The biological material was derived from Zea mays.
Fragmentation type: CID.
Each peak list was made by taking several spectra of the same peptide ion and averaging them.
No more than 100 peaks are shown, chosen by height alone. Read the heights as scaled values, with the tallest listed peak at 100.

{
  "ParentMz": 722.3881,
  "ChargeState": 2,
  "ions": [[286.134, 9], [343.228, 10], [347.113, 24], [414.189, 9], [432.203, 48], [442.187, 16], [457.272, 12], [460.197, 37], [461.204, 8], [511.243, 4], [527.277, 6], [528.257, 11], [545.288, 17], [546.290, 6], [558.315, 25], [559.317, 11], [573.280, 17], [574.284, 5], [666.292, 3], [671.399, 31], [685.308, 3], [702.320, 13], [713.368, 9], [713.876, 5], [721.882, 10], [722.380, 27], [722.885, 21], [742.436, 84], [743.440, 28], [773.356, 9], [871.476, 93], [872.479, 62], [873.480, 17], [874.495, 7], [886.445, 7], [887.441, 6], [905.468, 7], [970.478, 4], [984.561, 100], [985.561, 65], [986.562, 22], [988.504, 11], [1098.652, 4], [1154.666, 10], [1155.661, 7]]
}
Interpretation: SSDGLLEAITNPVK
P(correct): 0.99
PTMs: none
Calculated monoisotopic mass: 1442.7617 Da
Intensity explained: 92%
Bond coverage: 9 of 13
Residues whose order the peaks leave open: S1-D3, P12-K14
Identified fragments:
286.134  int. DGL
343.228  y3
347.113  b4
432.203  a5
442.187  b5-H2O
457.272  y4
460.197  b5
461.204  b5 13C
545.288  a6
546.290  a6 13C
558.315  y5
559.317  y5 13C
573.280  b6
574.284  b6 13C
671.399  y6
702.320  b7
713.368  prec-H2O++
713.876  prec-H2O++ 13C
722.380  prec++
722.885  prec++ 13C
742.436  y7
743.440  y7 13C
773.356  b8
871.476  y8
872.479  y8 13C
873.480  y8 13C2
874.495  y8 13C3
886.445  b9
887.441  b9 13C
984.561  y9
985.561  y9 13C
986.562  y9 13C2
1154.666  y11
1155.661  y11 13C